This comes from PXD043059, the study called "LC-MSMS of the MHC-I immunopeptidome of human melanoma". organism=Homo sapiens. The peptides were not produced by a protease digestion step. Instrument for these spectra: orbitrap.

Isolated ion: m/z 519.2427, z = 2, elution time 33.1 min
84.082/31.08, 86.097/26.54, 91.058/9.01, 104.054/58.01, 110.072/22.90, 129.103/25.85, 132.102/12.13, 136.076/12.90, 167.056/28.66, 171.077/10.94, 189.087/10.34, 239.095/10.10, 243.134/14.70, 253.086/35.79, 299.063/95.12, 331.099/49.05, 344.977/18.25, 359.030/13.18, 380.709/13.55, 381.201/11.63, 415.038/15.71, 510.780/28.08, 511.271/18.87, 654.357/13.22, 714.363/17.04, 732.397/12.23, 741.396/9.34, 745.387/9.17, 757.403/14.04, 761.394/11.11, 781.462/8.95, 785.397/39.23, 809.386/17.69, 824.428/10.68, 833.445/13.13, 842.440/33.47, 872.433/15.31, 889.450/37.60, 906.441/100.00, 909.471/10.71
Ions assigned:
y2	253.086
y7	809.386
y8	906.441
b6	714.363
b7	785.397
b8	872.433
y2-64	189.087
y7-64	745.387
y8-64	842.440
a7	757.403
int(PSRELA)	654.357
Imm-L/I	86.097
Imm-M	104.054
ID: MPSRELASM[+15.9949]
Chance of being right: 0.99
Also possible: none close
Modified residues: oxidation on M9
Elemental formula: C41H72N12O15S2
Calculated mass: 1036.4682 Da
Precursor mass error: +2.6 ppm
Cleavages seen: 5 of 8
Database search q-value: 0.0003
Source protein: Rho-related BTB domain-containing protein 3 (RHOBTB3, O94955)
Species: Homo sapiens
Measured neutral mass: 1036.471 Da